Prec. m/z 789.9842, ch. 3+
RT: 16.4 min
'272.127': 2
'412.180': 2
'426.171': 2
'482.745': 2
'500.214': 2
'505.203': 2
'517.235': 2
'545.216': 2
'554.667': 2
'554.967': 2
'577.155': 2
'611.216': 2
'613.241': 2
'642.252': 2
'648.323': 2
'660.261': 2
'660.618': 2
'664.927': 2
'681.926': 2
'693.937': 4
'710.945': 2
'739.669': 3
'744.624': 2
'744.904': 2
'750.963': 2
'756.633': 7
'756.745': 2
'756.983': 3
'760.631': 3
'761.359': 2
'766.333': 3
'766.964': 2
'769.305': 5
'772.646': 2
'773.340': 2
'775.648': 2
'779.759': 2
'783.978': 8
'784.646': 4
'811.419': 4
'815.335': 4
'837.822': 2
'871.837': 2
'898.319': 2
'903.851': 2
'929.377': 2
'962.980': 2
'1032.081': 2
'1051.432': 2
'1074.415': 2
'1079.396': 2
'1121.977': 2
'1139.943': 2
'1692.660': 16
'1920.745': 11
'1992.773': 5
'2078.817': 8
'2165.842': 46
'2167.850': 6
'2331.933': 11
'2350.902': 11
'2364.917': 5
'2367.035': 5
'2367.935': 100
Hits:
* TTSSANNPNLM[+15.9949]Y[+79.9663]QDEC[+57.0215]DRR (90%)
Modified residues: oxidation on M11, phosphorylation on Y12 and carbamidomethylation on C16; Molecular formula: C89H143N30O40PS2; Bonds covered: 7 of 18; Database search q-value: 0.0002; Source protein: Probable ATP-dependent RNA helicase DDX17 (DDX17, Q92841); Taxon: Homo sapiens; Order not shown by the fragments: S4-A5, N9-M11, Y12-R19
Marked peaks:
611.22 → y8 2+
1692.66 → y12
903.85 → y13 2+
1920.75 → y14
2078.82 → y16
2165.84 → y17
773.34 → b8
837.82 → y12-H2O 2+
1074.42 → y17-H2O 2+
272.13 → b3-H2O
545.22 → b6-NH3
783.98 → prec-H2O 3+
2367.94 → prec

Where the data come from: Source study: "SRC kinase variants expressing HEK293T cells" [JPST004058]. The sample was taken from Homo sapiens. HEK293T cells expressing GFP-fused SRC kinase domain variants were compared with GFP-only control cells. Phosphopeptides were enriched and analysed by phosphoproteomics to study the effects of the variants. Conditions of this sample: strain: HEK293T; material: cell lysate; extract: TiO2 phosphopeptide enrichment. Enzyme: trypsin.